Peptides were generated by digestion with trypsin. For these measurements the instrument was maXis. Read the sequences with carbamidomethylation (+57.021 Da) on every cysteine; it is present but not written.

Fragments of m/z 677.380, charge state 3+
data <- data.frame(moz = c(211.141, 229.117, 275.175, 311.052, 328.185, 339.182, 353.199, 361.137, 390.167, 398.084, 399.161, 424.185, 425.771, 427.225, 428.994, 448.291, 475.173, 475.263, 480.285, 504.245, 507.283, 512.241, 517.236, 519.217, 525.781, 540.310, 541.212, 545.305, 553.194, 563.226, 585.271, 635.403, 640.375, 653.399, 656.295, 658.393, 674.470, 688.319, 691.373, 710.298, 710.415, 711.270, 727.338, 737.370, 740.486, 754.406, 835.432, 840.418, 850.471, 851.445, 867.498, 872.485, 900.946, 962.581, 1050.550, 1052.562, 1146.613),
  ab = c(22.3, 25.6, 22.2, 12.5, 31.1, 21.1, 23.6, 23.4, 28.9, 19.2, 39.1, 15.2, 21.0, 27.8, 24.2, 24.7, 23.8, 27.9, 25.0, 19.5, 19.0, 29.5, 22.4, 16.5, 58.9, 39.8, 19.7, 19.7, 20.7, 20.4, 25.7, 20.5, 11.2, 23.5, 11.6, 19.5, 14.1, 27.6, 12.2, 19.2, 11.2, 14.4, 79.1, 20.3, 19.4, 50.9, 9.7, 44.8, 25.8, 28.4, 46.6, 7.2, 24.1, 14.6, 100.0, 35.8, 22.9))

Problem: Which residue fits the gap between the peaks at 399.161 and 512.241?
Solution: The spacing of 113.080 matches leucine or isoleucine (L/I), whose residue mass is 113.084.

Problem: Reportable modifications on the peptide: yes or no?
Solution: Negative.

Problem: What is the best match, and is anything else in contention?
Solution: DLVLGQGALIPLLSQLNEH
Conf.: 0.99

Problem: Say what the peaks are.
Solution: 211.141 [int. IP] | 229.117 [b(2)] | 328.185 [b(3)] | 399.161 [y(3)] | 480.285 [b(5)-18] | 512.241 [y(4)] | 525.781 [y(9)(2+)] | 710.298 [y(6)-17] | 727.338 [y(6)] | 737.370 [b(8)-17] | 754.406 [b(8)] | 840.418 [y(7)] | 850.471 [b(9)-17] | 867.498 [b(9)] | 1050.550 [y(9)] | 1146.613 [y(10)-17]

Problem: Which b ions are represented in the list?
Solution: b2, b3, b8 and b9.

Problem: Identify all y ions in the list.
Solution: y3, y4, y6, y7 and y9.

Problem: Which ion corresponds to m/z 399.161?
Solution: m/z 399.161 is identified as y(3), representing the last 3 residues (NEH), charge 1+.